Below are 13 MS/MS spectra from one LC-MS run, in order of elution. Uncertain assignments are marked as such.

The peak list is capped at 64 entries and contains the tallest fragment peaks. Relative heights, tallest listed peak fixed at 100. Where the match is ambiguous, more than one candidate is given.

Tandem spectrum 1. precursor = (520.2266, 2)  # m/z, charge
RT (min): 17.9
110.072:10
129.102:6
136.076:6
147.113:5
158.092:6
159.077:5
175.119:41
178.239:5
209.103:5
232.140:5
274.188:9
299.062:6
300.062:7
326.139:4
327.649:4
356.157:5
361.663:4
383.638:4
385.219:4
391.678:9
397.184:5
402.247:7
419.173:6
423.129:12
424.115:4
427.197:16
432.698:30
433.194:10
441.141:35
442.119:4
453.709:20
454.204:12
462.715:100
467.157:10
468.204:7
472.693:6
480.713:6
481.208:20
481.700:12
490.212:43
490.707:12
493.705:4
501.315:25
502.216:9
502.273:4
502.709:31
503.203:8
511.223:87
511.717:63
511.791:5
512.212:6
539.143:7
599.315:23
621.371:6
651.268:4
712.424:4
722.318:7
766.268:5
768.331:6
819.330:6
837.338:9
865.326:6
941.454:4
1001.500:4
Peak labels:
175.119	y1
274.188	y2
402.247	y3
501.315	y4
327.649	y5²⁺
356.157	y6²⁺
391.678	y7²⁺
427.197	y8²⁺
462.715	y9²⁺
539.143	b6
766.268	b8
158.092	y1-NH3
385.219	y3-NH3
453.709	y9-H2O²⁺
454.204	y9-NH3²⁺
159.077	a2
511.223	precursor-H2O²⁺
511.717	precursor-NH3²⁺
Potential peptides:
* DAAAGDVQVR and a calcium ion in place of two protons (+37.947 Da), position not fixed by the fragments | 90%

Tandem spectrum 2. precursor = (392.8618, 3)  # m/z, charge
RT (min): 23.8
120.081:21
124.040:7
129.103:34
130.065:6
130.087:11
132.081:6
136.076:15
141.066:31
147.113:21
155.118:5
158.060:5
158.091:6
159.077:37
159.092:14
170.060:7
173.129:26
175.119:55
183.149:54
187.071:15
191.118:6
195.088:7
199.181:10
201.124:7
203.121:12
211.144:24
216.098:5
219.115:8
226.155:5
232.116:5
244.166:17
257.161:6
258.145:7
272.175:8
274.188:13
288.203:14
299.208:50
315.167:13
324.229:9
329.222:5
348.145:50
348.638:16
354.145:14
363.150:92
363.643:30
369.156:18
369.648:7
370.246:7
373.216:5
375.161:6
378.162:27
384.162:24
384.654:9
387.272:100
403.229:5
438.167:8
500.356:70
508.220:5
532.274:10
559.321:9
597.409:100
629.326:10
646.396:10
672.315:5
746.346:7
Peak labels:
147.113	y1
746.346	y6
201.124	b2
129.103	y1-H2O
130.087	y1-NH3
173.129	a2
120.081	imm F
Potential peptides:
* TVMVGHEEFK | 30%
* something else | 70%

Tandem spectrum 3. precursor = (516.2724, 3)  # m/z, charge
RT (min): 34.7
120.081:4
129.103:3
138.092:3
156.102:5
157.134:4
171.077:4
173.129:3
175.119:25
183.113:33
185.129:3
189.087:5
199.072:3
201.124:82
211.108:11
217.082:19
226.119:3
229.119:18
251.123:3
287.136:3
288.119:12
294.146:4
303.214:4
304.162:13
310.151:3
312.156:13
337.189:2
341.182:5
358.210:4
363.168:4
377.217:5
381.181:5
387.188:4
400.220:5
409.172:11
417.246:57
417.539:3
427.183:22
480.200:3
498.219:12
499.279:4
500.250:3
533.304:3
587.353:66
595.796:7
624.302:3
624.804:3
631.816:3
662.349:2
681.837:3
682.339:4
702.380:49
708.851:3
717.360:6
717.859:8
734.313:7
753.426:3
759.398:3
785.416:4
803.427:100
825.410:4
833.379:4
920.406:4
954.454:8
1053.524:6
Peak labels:
175.119	y1
303.214	y2
533.304	y4
662.349	y5
825.410	y6
954.454	y7
1053.524	y8
595.796	y9²⁺
681.837	y11²⁺
717.360	y12²⁺
185.129	b2
157.134	a2
682.339	y11²⁺ M+1
717.859	y12²⁺ M+1
Potential peptides:
* IATAHVEYETEKR | 90%

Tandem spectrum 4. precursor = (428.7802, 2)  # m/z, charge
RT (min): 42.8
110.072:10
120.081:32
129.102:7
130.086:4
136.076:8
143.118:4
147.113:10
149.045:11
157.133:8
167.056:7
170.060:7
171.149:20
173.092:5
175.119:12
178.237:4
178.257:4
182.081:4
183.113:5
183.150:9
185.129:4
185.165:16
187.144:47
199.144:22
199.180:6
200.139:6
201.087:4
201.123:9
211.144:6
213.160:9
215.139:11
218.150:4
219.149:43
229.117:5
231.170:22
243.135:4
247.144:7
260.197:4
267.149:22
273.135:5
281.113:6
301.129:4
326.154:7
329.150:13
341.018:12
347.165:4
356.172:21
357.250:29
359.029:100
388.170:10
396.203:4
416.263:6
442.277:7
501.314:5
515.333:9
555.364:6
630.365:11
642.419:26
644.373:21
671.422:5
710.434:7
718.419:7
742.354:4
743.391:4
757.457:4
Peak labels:
147.113	y1
260.197	y2
357.250	y3
642.419	y6
215.139	b2
129.102	y1-H2O
130.086	y1-NH3
187.144	a2
Potential peptides:
* TLATLPIK | 50%
* something else | 50%

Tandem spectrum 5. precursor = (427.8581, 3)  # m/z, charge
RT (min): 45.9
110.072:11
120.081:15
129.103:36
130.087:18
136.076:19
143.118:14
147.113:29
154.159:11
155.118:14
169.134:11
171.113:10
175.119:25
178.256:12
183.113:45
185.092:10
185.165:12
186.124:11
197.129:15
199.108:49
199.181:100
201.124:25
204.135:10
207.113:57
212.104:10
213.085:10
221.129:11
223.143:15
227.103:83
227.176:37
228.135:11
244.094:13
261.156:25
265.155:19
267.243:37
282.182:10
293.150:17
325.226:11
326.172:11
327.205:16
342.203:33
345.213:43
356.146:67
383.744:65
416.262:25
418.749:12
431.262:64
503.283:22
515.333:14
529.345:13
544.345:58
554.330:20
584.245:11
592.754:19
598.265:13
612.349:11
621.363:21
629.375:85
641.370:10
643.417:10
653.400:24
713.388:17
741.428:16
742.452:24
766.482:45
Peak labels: none
Potential peptides: not identified

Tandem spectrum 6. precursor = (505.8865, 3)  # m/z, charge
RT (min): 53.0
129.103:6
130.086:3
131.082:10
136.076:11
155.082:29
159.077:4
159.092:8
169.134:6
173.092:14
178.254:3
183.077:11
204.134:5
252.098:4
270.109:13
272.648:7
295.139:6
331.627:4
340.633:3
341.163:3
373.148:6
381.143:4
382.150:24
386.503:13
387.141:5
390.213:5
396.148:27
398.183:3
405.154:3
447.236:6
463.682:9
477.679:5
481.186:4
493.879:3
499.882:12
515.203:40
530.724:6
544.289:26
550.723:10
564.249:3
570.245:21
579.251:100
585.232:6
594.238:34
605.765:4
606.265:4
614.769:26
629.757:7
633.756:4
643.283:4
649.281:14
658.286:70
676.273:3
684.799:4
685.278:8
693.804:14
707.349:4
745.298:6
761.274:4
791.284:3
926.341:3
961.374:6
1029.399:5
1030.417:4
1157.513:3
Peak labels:
204.134	y2
390.213	y3
447.236	y4
544.289	y5
272.648	y5²⁺
707.349	y6
961.374	y8
481.186	y8²⁺
530.724	y9²⁺
579.251	y10²⁺
614.769	y11²⁺
658.286	y12²⁺
693.804	y13²⁺
129.103	y1-H2O
130.086	y1-NH3
570.245	y10-H2O²⁺
605.765	y11-H2O²⁺
649.281	y12-H2O²⁺
684.799	y13-H2O²⁺
183.077	b2-H2O
270.109	b3-H2O
791.284	b8-H2O
173.092	a2
499.882	precursor-H2O³⁺
131.082	AS-CO internal
155.082	PG internal
159.077	AS internal
341.163	PGW internal
398.183	PGWG internal
136.076	imm Y
159.092	imm W
606.265	y11-H2O²⁺ M+1
Potential peptides:
* EASAPVSEYPGWGK and a calcium ion in place of two protons (+37.947 Da), position not fixed by the fragments | 90%

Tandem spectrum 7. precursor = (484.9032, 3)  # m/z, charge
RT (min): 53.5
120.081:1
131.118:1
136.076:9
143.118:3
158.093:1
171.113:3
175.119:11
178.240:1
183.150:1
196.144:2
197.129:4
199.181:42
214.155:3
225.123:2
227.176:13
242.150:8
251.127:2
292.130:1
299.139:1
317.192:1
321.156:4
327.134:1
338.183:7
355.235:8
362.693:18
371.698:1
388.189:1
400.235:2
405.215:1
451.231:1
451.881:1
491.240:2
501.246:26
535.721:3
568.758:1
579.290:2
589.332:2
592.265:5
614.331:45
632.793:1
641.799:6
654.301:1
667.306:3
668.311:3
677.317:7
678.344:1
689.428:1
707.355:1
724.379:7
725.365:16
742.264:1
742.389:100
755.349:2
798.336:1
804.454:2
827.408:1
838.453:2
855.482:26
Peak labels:
175.119	y1
317.192	y3
535.721	y11²⁺
592.265	y12²⁺
641.799	y13²⁺
677.317	y14²⁺
451.881	y14³⁺
171.113	b2
158.093	y1-NH3
632.793	y13-H2O²⁺
668.311	y14-H2O²⁺
143.118	a2
Potential peptides:
* VAVIGAGNVAMDAAR, carrying a calcium ion in place of two protons (+37.947 Da) at an undetermined site | 40%
* something else | 60%

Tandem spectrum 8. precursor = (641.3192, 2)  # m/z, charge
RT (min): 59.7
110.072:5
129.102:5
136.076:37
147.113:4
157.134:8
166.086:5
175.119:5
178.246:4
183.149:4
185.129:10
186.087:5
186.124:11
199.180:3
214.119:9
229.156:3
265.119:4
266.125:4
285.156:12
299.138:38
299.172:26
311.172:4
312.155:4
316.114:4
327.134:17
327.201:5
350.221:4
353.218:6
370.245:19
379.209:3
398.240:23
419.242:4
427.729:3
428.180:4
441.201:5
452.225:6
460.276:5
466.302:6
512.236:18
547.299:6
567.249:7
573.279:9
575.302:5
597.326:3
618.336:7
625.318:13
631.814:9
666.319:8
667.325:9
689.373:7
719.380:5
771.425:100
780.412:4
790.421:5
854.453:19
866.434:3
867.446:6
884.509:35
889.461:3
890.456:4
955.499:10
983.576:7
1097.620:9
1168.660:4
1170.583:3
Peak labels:
166.086	y1
573.279	y5
854.453	y8
427.729	y8²⁺
955.499	y9
327.134	b2
428.180	b3
299.138	a2
379.209	IHQ internal
419.242	PAIH internal
547.299	PAIHQ internal
618.336	PAIHQA internal
110.072	imm H
136.076	imm Y
Potential peptides:
* YYTPAIHQAAF | 55%
* something else | 45%

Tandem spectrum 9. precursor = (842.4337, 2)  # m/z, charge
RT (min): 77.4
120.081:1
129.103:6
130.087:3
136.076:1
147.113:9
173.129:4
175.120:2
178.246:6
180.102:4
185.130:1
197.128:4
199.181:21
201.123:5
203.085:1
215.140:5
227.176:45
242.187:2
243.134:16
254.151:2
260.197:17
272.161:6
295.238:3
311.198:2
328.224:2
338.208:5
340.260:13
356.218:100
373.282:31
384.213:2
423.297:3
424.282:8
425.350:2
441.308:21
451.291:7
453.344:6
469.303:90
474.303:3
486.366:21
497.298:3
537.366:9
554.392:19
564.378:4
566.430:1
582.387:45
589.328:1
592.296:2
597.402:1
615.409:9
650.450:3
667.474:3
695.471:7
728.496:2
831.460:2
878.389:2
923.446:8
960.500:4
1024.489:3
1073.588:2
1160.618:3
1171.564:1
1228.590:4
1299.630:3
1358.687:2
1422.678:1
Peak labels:
147.113	y1
592.296	y5
923.446	y8
1024.489	y9
1171.564	y10
1228.590	y11
1299.630	y12
201.123	b2
272.161	b3
129.103	y1-H2O
130.087	y1-NH3
254.151	b3-H2O
173.129	a2
120.081	imm F
Potential peptides:
* TVALAGFTPSFSETQK | 90%

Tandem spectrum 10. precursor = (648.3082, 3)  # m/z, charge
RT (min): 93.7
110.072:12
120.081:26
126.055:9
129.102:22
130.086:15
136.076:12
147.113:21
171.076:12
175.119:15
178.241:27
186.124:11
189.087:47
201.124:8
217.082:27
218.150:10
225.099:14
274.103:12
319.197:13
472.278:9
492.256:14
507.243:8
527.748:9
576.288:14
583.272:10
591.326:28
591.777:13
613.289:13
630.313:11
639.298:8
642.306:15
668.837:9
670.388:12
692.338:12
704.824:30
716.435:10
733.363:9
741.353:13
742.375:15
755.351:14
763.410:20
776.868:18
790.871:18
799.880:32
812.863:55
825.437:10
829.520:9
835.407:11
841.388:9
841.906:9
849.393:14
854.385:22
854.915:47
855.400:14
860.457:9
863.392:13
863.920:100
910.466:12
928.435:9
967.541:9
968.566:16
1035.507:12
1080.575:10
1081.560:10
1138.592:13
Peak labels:
147.113	y1
218.150	y2
319.197	y3
668.837	y14²⁺
742.375	y15²⁺
799.880	y16²⁺
835.407	y17²⁺
863.920	y18²⁺
928.435	y19²⁺
217.082	b2
274.103	b3
129.102	y1-H2O
130.086	y1-NH3
201.124	y2-NH3
733.363	y15-H2O²⁺
854.915	y18-H2O²⁺
855.400	y18-NH3²⁺
189.087	a2
642.306	precursor-H2O³⁺
120.081	imm F
Potential peptides:
* SEGADFIIGIGGGSPLDTAK, carrying a calcium ion in place of two protons (+37.947 Da) at an undetermined site | 40%
* something else | 60%

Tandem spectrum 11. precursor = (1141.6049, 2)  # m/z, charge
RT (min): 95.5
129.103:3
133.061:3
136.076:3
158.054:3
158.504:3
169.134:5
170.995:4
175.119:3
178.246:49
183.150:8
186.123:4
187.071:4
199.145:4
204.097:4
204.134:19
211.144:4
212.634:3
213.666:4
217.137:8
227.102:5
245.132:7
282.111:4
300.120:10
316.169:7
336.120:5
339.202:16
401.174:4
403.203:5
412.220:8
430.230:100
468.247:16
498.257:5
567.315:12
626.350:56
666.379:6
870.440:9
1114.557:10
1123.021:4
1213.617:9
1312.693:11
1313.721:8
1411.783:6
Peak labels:
204.134	y2
430.230	y4
626.350	y6
1114.557	y10
1213.617	y11
1312.693	y12
245.132	b2
316.169	b3
403.203	b4
870.440	b8
129.103	y1-H2O
186.123	y2-H2O
412.220	y4-H2O
217.137	a2
183.150	PL-CO internal
187.071	EG internal
199.145	VV internal
211.144	PL internal
227.102	PE internal
339.202	PLQ internal
468.247	PLQE internal
567.315	PLQEV internal
666.379	PLQEVV internal
Potential peptides:
* LMASPLQEVVVC[Carbamidomethyl]NTIPVPEGK as its M+1 isotope | 99%

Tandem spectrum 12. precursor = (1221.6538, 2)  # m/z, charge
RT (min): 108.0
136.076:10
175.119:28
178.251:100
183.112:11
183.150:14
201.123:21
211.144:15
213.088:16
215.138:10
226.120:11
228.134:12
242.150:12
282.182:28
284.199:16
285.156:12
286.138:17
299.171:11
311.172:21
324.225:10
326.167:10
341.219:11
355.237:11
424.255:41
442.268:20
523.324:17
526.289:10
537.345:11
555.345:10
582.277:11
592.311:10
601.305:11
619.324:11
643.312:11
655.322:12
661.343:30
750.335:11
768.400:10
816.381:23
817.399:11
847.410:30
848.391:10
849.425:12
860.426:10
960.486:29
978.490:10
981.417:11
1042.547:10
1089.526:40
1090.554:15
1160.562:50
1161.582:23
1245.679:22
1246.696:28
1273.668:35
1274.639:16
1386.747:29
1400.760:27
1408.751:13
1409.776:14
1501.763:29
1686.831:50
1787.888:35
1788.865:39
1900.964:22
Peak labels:
175.119	y1
661.343	y6
847.410	y8
960.486	y9
1089.526	y10
1160.562	y11
1273.668	y12
1386.747	y13
1501.763	y14
1686.831	y16
1787.888	y17
1900.964	y18
201.123	b2
183.112	b2-H2O
282.182	b3-H2O
523.324	b6-H2O
228.134	VAG internal
242.150	AGL internal
284.199	GLL internal
341.219	VAGL internal
Potential peptides:
* VTVAGLLTGQDLLAELGEAASWAR as its M+1 isotope | 99%

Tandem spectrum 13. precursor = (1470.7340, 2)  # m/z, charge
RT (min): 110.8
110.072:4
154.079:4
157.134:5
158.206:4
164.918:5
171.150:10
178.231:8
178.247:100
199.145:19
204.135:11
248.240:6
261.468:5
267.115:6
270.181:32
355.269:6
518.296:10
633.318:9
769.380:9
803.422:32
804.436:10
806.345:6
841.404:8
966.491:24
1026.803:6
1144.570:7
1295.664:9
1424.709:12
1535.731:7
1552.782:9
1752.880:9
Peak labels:
204.135	y2
518.296	y5
633.318	y6
803.422	y8
966.491	y9
1295.664	y12
1424.709	y13
1752.880	y16
199.145	b2
270.181	b3
841.404	b10
1535.731	y14-NH3
171.150	a2
Potential peptides:
* VVAIGDGGGDVTFTVQEN[Deamidated]TLYGLDNTVGK | 80%
* something else | 20%

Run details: Species: Moorella thermoacetica ATCC 39073. Conditions of this sample: strain: ATCC 39073. Proteins were cut into peptides with trypsin. Fragmentation was carried out by HCD, with Orbitrap Fusion Lumos as the instrument.